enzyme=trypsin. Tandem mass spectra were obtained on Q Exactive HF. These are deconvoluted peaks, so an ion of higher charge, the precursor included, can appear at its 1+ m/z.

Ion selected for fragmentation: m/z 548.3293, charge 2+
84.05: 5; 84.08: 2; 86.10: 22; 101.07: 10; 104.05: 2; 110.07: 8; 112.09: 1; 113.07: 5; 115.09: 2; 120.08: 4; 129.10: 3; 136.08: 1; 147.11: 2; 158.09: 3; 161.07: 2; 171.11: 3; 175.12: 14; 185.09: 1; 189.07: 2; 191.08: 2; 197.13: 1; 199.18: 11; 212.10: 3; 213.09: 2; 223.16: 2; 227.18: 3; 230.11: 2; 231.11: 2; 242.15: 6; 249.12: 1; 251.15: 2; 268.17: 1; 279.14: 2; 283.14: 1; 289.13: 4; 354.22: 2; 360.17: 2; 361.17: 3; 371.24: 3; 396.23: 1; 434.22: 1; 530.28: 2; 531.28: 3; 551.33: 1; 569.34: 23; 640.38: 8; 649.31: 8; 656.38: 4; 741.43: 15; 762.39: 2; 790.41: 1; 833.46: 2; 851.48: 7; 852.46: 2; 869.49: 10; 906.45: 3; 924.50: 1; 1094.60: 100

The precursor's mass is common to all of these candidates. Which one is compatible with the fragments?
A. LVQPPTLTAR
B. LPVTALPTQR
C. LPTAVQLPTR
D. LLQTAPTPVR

Option D: LLQTAPTPVR. Compare the matched b and y ions: 1 for A, 1 for B, 1 for C and 7 for D.

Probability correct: 99%
Annotated peaks:
mz,ion
175.12,y1
371.24,y3
569.34,y5
640.38,y6
741.43,y7
869.49,y8
227.18,b2
158.09,y1-NH3
354.22,y3-NH3
551.33,y5-H2O
851.48,y8-H2O
852.46,y8-NH3
199.18,a2
84.05,imm(Q-NH3)
86.10,imm(L/I)
101.07,imm(Q)
112.09,imm(R-NH3)